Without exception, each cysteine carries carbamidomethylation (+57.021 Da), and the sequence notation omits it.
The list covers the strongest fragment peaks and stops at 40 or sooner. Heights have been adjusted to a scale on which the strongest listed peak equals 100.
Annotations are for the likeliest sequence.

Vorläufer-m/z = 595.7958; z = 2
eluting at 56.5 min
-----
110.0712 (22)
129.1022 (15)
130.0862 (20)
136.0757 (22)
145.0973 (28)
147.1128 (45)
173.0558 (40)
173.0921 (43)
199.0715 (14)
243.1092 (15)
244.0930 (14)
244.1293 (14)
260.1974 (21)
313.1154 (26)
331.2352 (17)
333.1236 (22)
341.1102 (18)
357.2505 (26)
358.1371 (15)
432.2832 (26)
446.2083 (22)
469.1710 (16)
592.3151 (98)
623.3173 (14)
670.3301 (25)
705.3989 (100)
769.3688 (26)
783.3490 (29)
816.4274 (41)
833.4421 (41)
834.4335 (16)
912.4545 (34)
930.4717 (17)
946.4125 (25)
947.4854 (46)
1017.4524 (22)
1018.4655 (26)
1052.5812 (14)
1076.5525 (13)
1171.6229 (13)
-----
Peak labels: y1 147.11; y2 260.20; y3 331.24; y4 432.28; y5 592.32; y6 705.40; b2 173.06; b3 244.09; b4 358.14; y1-18 129.10; y1-17 130.09; y7-17 816.43; y8-17 930.47; b4-17 341.11; b5-17 469.17; TA-28 internal 145.10; TA internal 173.09; NQ internal 243.11; CTA internal 333.12; ICTA internal 446.21
Ranking:
1. N(deam)GANQICTAIK: 95%
Mods: deamidation on N1
Share of listed intensity explained: 57%
Bond coverage: 9 of 10

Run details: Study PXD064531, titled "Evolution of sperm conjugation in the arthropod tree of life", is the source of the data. The sample: organism: Cuerna striata; material: spermatostyles (pooled from several males); extract: SDS-PAGE gel slice, in-gel tryptic digest; fraction: gel slice 3. enzyme=trypsin. Mass spectrometer used: Orbitrap Fusion Lumos.